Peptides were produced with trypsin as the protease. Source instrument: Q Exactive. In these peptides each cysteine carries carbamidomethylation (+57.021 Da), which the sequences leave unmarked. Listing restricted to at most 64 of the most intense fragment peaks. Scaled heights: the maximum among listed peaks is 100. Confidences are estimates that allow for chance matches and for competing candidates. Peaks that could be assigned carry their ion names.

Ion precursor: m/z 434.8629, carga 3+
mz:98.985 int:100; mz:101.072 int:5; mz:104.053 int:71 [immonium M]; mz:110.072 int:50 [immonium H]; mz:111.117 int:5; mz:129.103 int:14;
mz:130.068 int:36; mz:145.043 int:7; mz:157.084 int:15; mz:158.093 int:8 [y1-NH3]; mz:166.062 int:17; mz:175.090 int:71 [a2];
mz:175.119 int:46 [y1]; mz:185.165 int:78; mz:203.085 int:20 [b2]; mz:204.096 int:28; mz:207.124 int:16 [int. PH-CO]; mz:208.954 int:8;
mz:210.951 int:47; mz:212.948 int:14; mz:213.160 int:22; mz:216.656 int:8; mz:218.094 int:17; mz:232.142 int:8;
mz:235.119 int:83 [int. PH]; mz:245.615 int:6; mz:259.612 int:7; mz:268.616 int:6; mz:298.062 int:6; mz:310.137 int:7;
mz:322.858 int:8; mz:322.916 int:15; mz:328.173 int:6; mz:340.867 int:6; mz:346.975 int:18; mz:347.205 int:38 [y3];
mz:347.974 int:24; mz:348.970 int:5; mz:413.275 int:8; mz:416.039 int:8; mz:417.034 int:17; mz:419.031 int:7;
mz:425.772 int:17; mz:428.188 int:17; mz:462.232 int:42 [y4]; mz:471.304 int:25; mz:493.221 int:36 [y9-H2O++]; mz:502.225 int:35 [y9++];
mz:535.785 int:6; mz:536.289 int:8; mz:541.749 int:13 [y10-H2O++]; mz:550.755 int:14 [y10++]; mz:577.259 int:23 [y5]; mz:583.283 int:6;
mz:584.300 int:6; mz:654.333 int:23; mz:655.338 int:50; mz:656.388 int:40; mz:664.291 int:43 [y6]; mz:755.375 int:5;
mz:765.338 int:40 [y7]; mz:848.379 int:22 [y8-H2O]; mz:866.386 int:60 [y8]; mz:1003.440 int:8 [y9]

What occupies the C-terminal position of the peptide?
Arginine (R)

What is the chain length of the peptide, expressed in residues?
12 amino acid residues.

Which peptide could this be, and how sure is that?
MAPHTTSDDATR
Conf.: near certain

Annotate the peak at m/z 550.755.
The annotation at m/z 550.755 is y10++, which stands for the last 10 residues (PHTTSDDATR), charge 2+.

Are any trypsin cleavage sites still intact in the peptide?
No.